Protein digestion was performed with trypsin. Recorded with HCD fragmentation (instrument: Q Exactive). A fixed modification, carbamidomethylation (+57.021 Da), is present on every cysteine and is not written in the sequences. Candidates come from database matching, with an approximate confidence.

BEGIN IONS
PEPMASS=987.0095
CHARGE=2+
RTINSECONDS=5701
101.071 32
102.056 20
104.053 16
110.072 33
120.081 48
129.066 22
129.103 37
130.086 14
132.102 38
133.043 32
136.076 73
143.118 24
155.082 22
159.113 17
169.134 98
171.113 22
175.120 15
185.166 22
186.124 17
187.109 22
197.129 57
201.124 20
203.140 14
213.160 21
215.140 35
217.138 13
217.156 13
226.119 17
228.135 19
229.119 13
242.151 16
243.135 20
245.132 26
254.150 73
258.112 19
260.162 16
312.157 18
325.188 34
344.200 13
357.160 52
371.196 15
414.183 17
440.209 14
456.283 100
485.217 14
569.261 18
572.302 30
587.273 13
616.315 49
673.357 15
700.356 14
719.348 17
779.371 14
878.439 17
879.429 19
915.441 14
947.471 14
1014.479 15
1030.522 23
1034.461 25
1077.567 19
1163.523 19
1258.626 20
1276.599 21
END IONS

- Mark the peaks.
  102.056 is imm. E, 104.053 is imm. M, 132.102 is y1, 133.043 is imm. C(cam), 203.140 is y2, 217.138 is a2, 228.135 is internal VGA, 242.151 is y3-H2O, 245.132 is b2, 254.150 is internal PVG, 260.162 is y3, 325.188 is internal PVGA, 344.200 is b3, 357.160 is internal VCP, 414.183 is internal CPVG, 456.283 is y5, 616.315 is y6, 673.357 is b6, 1030.522 is b10, 1258.626 is b12

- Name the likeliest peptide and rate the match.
  LMVSELSGNVIDVCPVGAL (confidence 0.99)